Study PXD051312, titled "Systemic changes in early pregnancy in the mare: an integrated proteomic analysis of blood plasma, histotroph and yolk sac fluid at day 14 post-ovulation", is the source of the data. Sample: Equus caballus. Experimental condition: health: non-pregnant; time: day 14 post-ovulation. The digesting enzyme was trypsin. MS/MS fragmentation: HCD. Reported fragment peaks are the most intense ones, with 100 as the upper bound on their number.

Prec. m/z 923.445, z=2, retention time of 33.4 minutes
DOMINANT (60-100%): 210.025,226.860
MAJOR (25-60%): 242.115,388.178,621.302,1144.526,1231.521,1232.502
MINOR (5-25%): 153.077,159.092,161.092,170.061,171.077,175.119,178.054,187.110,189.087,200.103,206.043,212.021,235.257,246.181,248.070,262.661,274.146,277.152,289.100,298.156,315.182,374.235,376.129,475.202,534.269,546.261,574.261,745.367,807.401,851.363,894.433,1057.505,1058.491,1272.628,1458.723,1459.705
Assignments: 246.181 (y2 +VK), 374.235 (y3 +Q), 534.269 (y4 +C(+57.02)), 621.302 (y5 +S), 807.401 (y7 +SV), 894.433 (y8 +S), 1057.505 (y9 +Y), 1144.526 (y10 +S), 1272.628 (y11 +K), 189.087 (b2 +TS), 388.178 (b4 +AQ), 574.261 (b5 +W), 171.077 (b2-H2O), 242.115 (b3-H2O), 161.092 (a2), 200.103 (int. AQ), 248.070 (int. SC(+57.02)), 315.182 (int. WK), 376.129 (int. SC(+57.02)Q), 159.092 (Imm-W)
Plausible peptides:
- TSAQWKSYSSVSC(+57.02)QVK	confident
Calculated monoisotopic mass: 1844.8727 Da
Intensity explained: 46%
Bond coverage: 11 of 15
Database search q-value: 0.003
Neutral mass: 1844.875 Da